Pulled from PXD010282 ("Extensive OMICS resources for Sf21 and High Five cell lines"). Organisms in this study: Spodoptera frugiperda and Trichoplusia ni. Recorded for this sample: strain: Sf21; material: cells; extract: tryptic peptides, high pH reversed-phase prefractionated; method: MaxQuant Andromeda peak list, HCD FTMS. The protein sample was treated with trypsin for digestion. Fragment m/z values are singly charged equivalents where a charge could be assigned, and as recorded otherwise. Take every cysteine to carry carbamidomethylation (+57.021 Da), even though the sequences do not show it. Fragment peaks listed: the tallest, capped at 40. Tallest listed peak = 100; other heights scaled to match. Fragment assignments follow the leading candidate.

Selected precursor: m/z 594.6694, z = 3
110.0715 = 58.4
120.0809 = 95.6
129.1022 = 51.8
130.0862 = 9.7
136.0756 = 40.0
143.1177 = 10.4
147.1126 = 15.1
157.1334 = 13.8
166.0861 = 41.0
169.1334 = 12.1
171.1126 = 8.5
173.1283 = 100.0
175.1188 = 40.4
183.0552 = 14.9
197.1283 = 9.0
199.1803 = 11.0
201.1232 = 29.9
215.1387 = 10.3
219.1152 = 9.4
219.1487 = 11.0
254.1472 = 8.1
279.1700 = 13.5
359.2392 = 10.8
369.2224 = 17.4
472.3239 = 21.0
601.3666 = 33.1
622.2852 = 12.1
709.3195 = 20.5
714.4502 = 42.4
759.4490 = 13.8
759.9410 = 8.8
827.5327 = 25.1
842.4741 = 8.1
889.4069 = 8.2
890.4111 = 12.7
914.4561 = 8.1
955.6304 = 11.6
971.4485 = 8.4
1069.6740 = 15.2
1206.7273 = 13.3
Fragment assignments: 175.1188 is y1; 359.2392 is y3; 472.3239 is y4; 601.3666 is y5; 714.4502 is y6; 827.5327 is y7; 955.6304 is y8; 1069.6740 is y9; 1206.7273 is y10; 201.1232 is b2; 173.1283 is a2; 110.0715 is Imm-H
Best hit: SLM(+15.99)VEHNKLLEILAR
Probability: 99%
Formula: C78H136N22O23S
Monoisotopic mass: 1780.9869 Da
Precursor mass error: -0.3 ppm
Matched intensity: 44%
Backbone bonds with an ion: 10 of 14
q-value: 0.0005
From protein: Glucosamine-6-phosphate isomerase (LOC118271259, A0A9R0EM40)
Stretches of unproven order: S1-L2, M3-E5, L13-A14